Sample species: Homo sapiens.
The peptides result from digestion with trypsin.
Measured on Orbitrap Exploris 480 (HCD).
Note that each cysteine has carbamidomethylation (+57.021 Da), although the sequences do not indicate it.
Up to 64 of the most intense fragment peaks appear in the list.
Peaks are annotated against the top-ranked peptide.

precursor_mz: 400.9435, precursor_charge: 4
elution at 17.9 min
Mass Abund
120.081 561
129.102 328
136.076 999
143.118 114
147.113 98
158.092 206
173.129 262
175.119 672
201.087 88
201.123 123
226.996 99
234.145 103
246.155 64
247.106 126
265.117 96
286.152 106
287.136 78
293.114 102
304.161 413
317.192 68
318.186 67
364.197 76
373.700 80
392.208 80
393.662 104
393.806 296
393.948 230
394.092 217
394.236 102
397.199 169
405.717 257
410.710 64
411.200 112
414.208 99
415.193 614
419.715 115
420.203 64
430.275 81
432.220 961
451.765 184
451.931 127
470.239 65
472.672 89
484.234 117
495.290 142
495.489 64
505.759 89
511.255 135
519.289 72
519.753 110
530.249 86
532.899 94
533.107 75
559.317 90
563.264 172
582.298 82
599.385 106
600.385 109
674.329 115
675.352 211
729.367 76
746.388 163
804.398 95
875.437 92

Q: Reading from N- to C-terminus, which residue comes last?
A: Arginine, symbol R.

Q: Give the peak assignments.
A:
* 120.08 = immonium F
* 136.08 = immonium Y
* 158.09 = y1-NH3
* 175.12 = y1
* 201.09 = EA internal
* 265.12 = YE-CO internal
* 286.15 = y2-H2O
* 287.14 = y2-NH3
* 293.11 = YE internal
* 304.16 = y2
* 410.71 = b6-H2O²⁺
* 411.20 = b6-NH3²⁺
* 414.21 = y3-H2O
* 415.19 = y3-NH3
* 419.72 = b6²⁺
* 432.22 = y3
* 484.23 = b7²⁺
* 519.75 = b8²⁺
* 563.26 = y4
* 675.35 = b5

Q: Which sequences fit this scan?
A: RKDFQYEAMQER (high)

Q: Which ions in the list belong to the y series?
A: y1, y2, y3 and y4.

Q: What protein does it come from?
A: Tuftelin-interacting protein 11 (TFIP11, Q9UBB9), residues 740 to 751.

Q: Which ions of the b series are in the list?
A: b5, b6, b7 and b8.

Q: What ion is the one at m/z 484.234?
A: At m/z 484.234 the ion is b7²⁺, which denotes the first 7 residues (RKDFQYE), charge 2+.